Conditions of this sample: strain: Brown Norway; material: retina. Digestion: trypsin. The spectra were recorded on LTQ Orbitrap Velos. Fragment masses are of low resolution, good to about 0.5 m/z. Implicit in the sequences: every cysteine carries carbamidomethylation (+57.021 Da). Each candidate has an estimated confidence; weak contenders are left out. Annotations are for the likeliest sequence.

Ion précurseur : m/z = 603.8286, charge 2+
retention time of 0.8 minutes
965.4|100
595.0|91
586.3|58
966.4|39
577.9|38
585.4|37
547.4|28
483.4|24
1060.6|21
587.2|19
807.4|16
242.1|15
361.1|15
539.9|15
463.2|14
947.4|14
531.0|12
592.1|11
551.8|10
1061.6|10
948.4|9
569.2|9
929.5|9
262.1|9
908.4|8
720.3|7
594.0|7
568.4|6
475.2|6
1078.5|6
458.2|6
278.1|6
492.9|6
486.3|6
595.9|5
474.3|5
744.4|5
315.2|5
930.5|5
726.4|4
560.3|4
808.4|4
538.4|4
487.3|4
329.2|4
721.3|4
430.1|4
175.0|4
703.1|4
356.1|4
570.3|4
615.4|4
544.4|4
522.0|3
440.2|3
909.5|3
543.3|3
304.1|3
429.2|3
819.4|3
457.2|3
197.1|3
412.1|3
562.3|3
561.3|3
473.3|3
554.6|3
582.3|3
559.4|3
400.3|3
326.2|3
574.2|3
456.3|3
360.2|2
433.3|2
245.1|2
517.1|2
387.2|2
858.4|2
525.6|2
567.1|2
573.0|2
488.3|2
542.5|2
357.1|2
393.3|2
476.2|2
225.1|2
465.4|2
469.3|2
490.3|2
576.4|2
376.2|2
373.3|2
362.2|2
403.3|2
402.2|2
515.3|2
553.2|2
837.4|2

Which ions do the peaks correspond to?
m/z 965.4: y9
m/z 595.0: parent-18^2+
m/z 966.4: y9 isotope
m/z 547.4: y10^2+
m/z 483.4: y9^2+
m/z 1060.6: b10
m/z 807.4: y7
m/z 242.1: b2
m/z 361.1: y6^2+
m/z 463.2: y4
m/z 947.4: y9-18
m/z 531.0: b10^2+
m/z 592.1: y5
m/z 1061.6: b10 isotope
m/z 929.5: b9
m/z 908.4: y8
m/z 720.3: y6
m/z 278.1: y2
m/z 744.4: b7
m/z 930.5: b9 isotope
m/z 726.4: b7-18
m/z 808.4: y7 isotope
m/z 487.3: b5
m/z 721.3: y6 isotope
m/z 615.4: b6
m/z 909.5: y8 isotope
m/z 400.3: b4
m/z 574.2: y5-18
m/z 858.4: b8
m/z 225.1: b2-17
m/z 469.3: b5-18

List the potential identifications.
LKGTSKENAMK (99%)

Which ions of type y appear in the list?
y2, y4, y5, y6, y7, y8, y9 and y10.

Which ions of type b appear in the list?
b2, b4, b5, b6, b7, b8, b9 and b10.

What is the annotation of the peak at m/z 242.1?
The ion at m/z 242.1 is b2, corresponding to the first 2 residues (LK), charge 1+.